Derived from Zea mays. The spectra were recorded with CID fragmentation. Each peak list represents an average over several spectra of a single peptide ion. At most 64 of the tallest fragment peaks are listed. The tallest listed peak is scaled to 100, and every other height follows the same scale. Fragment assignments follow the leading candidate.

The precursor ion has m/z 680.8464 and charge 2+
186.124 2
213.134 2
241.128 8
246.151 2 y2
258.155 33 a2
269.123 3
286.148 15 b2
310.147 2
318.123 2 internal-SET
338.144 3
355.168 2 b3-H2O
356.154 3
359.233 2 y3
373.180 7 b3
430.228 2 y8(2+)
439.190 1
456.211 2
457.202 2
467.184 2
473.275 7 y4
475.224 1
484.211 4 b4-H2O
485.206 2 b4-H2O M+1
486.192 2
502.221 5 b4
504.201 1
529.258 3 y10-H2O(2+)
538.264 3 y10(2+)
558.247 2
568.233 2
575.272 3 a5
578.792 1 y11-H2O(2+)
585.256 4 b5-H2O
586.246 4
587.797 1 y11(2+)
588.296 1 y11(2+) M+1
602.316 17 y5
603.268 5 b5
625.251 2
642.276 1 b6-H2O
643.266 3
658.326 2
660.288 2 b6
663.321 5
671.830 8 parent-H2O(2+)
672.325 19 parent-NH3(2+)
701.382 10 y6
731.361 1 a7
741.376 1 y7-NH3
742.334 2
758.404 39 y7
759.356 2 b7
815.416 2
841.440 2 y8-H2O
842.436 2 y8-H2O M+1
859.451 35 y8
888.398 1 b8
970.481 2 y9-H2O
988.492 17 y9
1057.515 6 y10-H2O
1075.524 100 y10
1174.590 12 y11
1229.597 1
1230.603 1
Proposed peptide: WVSETGVENIAR
ID confidence: 99%
Also possible: -
PTMs: none | Monoisotopic mass: 1359.6783 Da | Backbone bonds with an ion: 10 of 11 | Source protein: Ribulose bisphosphate carboxylase/oxygenase activase, chloroplastic (RCA1, Q9ZT00) | Position in protein: 356-367